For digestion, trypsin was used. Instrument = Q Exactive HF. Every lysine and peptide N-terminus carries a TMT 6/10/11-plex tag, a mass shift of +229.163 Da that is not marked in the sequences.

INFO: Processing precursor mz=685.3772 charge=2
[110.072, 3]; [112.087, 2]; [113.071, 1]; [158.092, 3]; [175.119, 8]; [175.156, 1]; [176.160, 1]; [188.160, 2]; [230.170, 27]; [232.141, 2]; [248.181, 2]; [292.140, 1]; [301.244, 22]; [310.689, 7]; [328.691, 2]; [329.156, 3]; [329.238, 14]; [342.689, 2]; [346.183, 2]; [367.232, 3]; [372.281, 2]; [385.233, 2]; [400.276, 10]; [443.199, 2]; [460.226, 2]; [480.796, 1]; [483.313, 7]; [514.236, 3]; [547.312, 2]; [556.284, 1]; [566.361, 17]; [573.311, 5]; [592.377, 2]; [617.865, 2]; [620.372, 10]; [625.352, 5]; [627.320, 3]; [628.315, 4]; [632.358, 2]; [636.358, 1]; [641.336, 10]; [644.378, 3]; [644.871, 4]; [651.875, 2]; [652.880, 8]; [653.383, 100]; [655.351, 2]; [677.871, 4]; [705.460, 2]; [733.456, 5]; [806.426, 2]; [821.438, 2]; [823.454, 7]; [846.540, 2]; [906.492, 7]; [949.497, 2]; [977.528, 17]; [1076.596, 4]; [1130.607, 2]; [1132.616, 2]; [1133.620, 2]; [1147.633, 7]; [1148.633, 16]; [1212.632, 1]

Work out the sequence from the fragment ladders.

The precursor is at m/z 685.3772, its charge is 2+, and its neutral mass is 1368.740 Da.

We read the y series from the C-terminus, starting from water plus a proton (19.018):
y1 175.119: +156.101 = R
y2 232.141: +57.022 = G
y3 346.183: +114.042 = N
y4 460.226: +114.043 = N
y5 573.311: +113.085 = L/I
y7 823.454: +250.143 = a gap (could be H + L/I, in either order)
From the last y ion up to MH+: 546.29 = a gap (could be M + W, after taking off the terminal +229.16, in either order)

b ions, from the N-terminus, starting at a proton (1.007):
b1 329.238: +328.231 = V with the terminal +229.16
b2 400.276: +71.038 = A
b3 547.312: +147.036 = M(+15.99)

These steps get as far as VAM(ox)(250.143 Da)LNNGR, leaving the gaps open. Mass does not tell L from I, so L stands for either.

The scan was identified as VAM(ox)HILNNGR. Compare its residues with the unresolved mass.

HI accounts for the 250.143 gap (calc. 250.143).
The whole peptide comes to 1368.750 Da, against 1368.740 measured.

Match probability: 0.99
Matched peaks: 175.119 [y1 +R] | 232.141 [y2 +G] | 346.183 [y3 +N] | 460.226 [y4 +N] | 573.311 [y5 +L] | 823.454 [y7 +HI] | 329.238 [b1 +V] | 400.276 [b2 +A] | 547.312 [b3 +M(ox)] | 158.092 [y1-NH3] | 329.156 [y3-NH3] | 443.199 [y4-NH3] | 556.284 [y5-NH3] | 806.426 [y7-NH3] | 906.492 [y8-CH4SO] | 977.528 [y9-CH4SO] | 483.313 [b3-CH4SO] | 620.372 [b4-CH4SO] | 733.456 [b5-CH4SO] | 846.540 [b6-CH4SO] | 301.244 [a1] | 372.281 [a2] | 653.383 [prec-CH4SO^2] | 110.072 [imm H] | 112.087 [imm R-NH3] | 230.170 [tag ion]